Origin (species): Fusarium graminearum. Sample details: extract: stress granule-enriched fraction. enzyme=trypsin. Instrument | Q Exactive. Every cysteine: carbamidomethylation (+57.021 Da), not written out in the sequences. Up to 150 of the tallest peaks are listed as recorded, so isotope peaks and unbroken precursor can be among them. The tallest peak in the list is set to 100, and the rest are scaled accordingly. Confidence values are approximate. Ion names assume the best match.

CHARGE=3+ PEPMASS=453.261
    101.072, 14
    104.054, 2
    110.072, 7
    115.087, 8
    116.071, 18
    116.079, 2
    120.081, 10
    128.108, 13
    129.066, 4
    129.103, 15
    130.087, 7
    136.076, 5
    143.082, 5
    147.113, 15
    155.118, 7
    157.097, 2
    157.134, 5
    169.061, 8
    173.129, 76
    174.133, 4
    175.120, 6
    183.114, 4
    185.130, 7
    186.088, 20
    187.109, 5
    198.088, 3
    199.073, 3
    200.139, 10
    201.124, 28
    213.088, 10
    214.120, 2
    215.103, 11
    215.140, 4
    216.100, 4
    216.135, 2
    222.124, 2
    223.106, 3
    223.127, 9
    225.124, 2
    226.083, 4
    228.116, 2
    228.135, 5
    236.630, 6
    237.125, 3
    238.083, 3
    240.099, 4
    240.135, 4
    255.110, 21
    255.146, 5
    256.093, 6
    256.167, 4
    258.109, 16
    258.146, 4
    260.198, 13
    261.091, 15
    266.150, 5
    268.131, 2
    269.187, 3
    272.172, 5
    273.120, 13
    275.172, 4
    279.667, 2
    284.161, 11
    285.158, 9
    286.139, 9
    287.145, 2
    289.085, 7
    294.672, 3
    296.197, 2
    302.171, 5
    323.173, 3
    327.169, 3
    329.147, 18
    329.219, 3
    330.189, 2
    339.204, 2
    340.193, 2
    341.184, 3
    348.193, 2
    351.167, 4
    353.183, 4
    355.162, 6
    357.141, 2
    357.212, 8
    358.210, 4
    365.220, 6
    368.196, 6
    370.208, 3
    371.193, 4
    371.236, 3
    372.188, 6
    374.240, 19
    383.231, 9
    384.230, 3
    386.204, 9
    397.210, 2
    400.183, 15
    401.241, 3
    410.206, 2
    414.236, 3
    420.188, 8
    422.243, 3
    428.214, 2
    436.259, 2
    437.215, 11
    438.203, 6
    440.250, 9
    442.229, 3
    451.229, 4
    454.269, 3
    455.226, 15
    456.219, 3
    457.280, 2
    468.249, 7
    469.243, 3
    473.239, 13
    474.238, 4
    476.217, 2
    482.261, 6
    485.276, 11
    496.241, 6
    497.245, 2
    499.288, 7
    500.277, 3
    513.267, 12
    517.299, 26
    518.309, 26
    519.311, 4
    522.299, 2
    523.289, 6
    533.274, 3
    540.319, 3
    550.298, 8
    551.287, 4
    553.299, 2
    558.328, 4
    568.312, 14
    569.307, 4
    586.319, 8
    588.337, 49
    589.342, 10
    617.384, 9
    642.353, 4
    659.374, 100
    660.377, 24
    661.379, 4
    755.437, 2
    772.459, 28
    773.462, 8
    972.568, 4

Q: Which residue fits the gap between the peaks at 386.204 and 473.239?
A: Difference 87.035, in line with serine (S) (residue mass 87.032).

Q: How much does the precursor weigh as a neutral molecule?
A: The neutral mass is 1356.761 Da, from (m/z − 1.00728) × 3.

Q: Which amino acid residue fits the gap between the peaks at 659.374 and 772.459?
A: The residue mass of leucine or isoleucine (L/I) is 113.084, which matches the gap of 113.085.

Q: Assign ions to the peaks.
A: {"147.113": "y1", "260.198": "y2", "374.240": "y3", "517.299": "y4", "588.337": "y5", "294.672": "y5 2+", "659.374": "y6", "330.189": "y6 2+", "772.459": "y7", "972.568": "y9", "201.124": "b2", "258.146": "b3", "386.204": "b4", "473.239": "b5", "586.319": "b6", "129.103": "y1-H2O", "130.087": "y1-NH3", "357.212": "y3-NH3", "499.288": "y4-H2O", "500.277": "y4-NH3", "642.353": "y6-NH3", "755.437": "y7-NH3", "183.114": "b2-H2O", "240.135": "b3-H2O", "368.196": "b4-H2O", "455.226": "b5-H2O", "568.312": "b6-H2O", "173.129": "a2", "358.210": "a4", "558.328": "a6", "115.087": "int AA-CO", "143.082": "int AA", "157.097": "int VG", "157.134": "int IA-CO", "185.130": "int IA", "186.088": "int GQ", "187.109": "int AE[Methyl]-CO", "198.088": "int QS-H2O", "200.139": "int NL-CO", "215.103": "int AE[Methyl]", "216.100": "int QS", "228.135": "int NL", "240.099": "int E[Methyl]N-H2O", "255.110": "int GQS-H2O", "256.167": "int IAA", "258.109": "int E[Methyl]N", "268.131": "int AAE[Methyl]-H2O", "273.120": "int GQS", "285.158": "int VGQ", "286.139": "int AAE[Methyl]", "329.147": "int AE[Methyl]N", "353.183": "int E[Methyl]NL-H2O", "371.193": "int E[Methyl]NL", "372.188": "int VGQS", "400.183": "int AAE[Methyl]N", "442.229": "int AE[Methyl]NL", "101.072": "immonium Q", "174.133": "a2 iso1", "287.145": "int AAE[Methyl] iso1", "474.238": "b5 iso1", "589.342": "y5 iso1", "660.377": "y6 iso1", "661.379": "y6 iso2", "773.462": "y7 iso1"}

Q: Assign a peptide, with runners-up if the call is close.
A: TVGQSLIAAE[Methyl]NLK, good

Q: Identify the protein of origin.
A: pyruvate dehydrogenase (acetyl-transferring) (FUG_LOCUS540531, A0A4U9F3K9, Gibberella zeae), residues 272 to 284 (shared; other genes: 1).

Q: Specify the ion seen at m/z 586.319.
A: The peak at m/z 586.319 belongs to b6, i.e. the first 6 residues (TVGQSL), charge 1+.

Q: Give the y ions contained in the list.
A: y1, y2, y3, y4, y5, y6, y7 and y9.